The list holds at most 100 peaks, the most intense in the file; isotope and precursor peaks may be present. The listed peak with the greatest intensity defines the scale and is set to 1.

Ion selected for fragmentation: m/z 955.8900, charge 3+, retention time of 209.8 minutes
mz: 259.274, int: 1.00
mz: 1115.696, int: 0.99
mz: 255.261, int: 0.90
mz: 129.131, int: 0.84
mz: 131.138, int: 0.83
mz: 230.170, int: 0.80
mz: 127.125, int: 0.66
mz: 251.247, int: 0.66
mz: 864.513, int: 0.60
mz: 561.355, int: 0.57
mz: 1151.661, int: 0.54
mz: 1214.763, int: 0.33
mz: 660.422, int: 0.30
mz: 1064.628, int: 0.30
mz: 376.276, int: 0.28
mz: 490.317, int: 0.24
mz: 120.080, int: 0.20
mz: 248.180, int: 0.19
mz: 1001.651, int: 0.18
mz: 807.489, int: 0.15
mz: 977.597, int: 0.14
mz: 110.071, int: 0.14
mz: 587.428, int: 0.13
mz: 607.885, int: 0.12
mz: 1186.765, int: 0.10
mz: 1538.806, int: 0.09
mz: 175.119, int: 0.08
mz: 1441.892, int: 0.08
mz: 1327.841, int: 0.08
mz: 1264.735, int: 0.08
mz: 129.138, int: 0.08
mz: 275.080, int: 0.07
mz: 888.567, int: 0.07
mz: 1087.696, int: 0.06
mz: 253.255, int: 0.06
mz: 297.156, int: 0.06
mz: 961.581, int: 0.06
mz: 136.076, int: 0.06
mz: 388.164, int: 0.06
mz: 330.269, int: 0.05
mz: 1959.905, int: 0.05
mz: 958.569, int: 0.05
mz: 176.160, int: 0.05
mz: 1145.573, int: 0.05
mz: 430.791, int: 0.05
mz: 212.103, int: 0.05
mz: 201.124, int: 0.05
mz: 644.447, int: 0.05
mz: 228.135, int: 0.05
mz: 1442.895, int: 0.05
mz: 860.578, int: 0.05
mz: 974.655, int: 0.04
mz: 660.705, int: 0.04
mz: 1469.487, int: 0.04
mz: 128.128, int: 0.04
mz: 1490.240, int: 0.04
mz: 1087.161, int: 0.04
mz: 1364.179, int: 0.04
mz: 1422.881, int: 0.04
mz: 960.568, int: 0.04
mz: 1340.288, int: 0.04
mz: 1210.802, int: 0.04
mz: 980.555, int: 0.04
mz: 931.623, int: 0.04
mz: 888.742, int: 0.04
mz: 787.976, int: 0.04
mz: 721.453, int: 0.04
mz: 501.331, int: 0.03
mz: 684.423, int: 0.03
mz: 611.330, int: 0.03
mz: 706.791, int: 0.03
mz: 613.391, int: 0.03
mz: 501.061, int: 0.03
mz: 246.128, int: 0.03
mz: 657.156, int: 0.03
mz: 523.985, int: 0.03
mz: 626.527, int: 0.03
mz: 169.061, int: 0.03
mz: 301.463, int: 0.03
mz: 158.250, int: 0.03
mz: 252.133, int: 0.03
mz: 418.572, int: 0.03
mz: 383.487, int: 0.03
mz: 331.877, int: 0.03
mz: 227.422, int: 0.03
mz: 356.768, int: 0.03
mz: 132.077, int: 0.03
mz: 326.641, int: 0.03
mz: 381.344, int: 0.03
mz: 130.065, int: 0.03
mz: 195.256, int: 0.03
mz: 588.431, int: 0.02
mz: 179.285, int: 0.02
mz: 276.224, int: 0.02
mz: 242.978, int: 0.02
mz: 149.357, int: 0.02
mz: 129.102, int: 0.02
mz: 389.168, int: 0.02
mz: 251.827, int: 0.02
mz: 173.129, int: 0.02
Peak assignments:
120.080 → immonium F
127.125 → tag reporter
128.128 → tag reporter
129.131 → tag reporter
129.138 → tag reporter
131.138 → tag reporter
173.129 → internal-IS-CO
201.124 → internal-IS
228.135 → internal-LN
230.170 → tag ion
275.080 → internal-NC[Carbamidomethyl]
376.276 → y1
388.164 → internal-INC[Carbamidomethyl]
389.168 → internal-INC[Carbamidomethyl] isotope
490.317 → y2
501.331 → b5++
561.355 → y3
587.428 → b1
588.431 → b1 isotope
607.885 → b7++
644.447 → b2
660.422 → y4
721.453 → b9++
807.489 → y5
860.578 → a4
864.513 → y6
888.567 → b4
960.568 → y7-NH3
977.597 → y7
1001.651 → b5
1064.628 → y8
1087.696 → a6
1115.696 → b6
1151.661 → y9
1186.765 → a7
1214.763 → b7
1264.735 → y10
1327.841 → b8
1441.892 → b9
1442.895 → b9 isotope
1538.806 → y12
Potential peptides: {"[TMT6plex]-K[TMT6plex]GPFLNVINC[Carbamidomethyl]ISSLGFVANK[TMT6plex]": "99%"}
Formula: C123[13C]12H220N29[15N]3O33S
Intensity explained: 66%
Order not fixed by the main ion series: P3-F4

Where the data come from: Sample origin: Mytilus galloprovincialis. The sample: run type: fraction series; material: gills; mixed conditions: control, solvent control (acetone) and TDCPP 10 µg/L at 7 and 28 days; extract: high pH reversed-phase peptide fraction; fraction: fraction 8. Proteolysis: trypsin. The instrument used was LTQ Orbitrap Elite.